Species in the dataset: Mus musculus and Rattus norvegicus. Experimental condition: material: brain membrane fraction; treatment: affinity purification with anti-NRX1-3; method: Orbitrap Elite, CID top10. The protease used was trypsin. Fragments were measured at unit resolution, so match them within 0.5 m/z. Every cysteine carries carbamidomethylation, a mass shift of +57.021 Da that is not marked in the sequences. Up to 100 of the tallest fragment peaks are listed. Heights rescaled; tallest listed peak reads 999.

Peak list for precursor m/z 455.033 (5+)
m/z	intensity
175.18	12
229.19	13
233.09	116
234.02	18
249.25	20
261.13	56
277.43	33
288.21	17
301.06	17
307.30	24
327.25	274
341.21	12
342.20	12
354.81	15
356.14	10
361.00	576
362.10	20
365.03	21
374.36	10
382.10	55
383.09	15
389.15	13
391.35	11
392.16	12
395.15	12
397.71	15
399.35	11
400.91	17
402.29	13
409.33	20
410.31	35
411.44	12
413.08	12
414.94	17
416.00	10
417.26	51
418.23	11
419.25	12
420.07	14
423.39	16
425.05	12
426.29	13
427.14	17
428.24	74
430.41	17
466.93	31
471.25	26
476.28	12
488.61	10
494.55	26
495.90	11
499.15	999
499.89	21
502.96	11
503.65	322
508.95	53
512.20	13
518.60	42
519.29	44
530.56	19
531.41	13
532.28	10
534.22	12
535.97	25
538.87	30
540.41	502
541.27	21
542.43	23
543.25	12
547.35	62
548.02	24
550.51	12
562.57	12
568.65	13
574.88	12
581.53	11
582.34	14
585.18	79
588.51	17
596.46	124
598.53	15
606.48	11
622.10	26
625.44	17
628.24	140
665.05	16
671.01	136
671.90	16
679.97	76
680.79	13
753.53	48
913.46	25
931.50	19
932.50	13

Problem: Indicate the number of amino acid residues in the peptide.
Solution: A total of 19 residues.

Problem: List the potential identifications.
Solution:
1. LFEELDSNKDGRVDVHELR | confident

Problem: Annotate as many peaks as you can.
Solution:
  361.00 y_9(3+)
  540.41 b_14(3+)
  327.25 y_5(2+)
  628.24 y_16(3+)
  671.01 y_17(3+)
  596.46 b_10(2+)
  233.09 a_2
  261.13 b_2
  417.26 y_3
  519.29 b_4
  538.87 b_9(2+)
  418.23 y_3 iso1

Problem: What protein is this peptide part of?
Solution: Mitochondrial adenyl nucleotide antiporter SLC25A23 (Slc25a23, Q6GQS1, Mus musculus), residues 17 to 35; it is shared, with other genes numbering 2.